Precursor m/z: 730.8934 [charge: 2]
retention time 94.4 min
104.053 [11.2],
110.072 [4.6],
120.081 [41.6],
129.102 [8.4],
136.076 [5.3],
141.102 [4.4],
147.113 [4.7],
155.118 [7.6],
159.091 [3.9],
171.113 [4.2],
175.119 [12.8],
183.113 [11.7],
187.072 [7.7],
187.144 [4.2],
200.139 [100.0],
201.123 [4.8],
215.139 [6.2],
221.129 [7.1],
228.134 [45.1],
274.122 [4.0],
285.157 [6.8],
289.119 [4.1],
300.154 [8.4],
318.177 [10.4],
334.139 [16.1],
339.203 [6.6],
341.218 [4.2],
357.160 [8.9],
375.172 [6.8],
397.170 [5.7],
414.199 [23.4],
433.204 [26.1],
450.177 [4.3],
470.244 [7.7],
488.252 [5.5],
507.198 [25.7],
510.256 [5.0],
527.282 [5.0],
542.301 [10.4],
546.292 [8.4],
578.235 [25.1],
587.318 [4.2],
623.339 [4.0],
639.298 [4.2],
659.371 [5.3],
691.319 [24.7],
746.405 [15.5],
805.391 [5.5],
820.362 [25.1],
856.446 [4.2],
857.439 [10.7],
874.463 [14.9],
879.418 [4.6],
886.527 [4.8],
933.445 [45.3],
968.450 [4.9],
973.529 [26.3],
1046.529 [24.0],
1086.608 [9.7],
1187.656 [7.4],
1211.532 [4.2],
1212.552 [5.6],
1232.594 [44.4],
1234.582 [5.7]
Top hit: AAMTLVQSLLN(+0.98)GNK, 98%
Modified residues: deamidation on N11
Formula: C62H109N17O21S
Calculated mass: 1459.7705 Da
Backbone bonds with an ion: 10 of 13
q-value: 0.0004
Source protein: DnaA initiator-associating protein DiaA (diaA, P66818)
Residues: 30-43
Residues whose order the peaks leave open: A1-M3, G12-N13
Peak assignments:
147.11 → y1
318.18 → y3
433.20 → y4
546.29 → y5
659.37 → y6
746.41 → y7
874.46 → y8
973.53 → y9
1086.61 → y10
1187.66 → y11
274.12 → b3
375.17 → b4
488.25 → b5
587.32 → b6
129.10 → y1-H2O
856.45 → y8-H2O
857.44 → y8-NH3
357.16 → b4-H2O
470.24 → b5-H2O
341.22 → int. LVQ
104.05 → immonium M

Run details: The specimen is from Escherichia coli. Benchmark for protein-based stable isotope probing (Protein-SIP) algorithms. Escherichia coli was grown to near-complete labeling on M9 glucose in which 1% or 10% of the glucose was single-carbon (13C2) or fully labeled (13C1-6) 13C glucose, in triplicate cultures. Labeled cells were then mixed with unlabeled cells at fixed ratios (50% to 99% unlabeled) to test quantification of partial labeling. Recorded for this sample: strain: K-12; material: cell pellet; medium: M9 minimal medium with glucose. Protease used: trypsin. Tandem mass spectra were obtained on Q Exactive Plus by means of HCD fragmentation.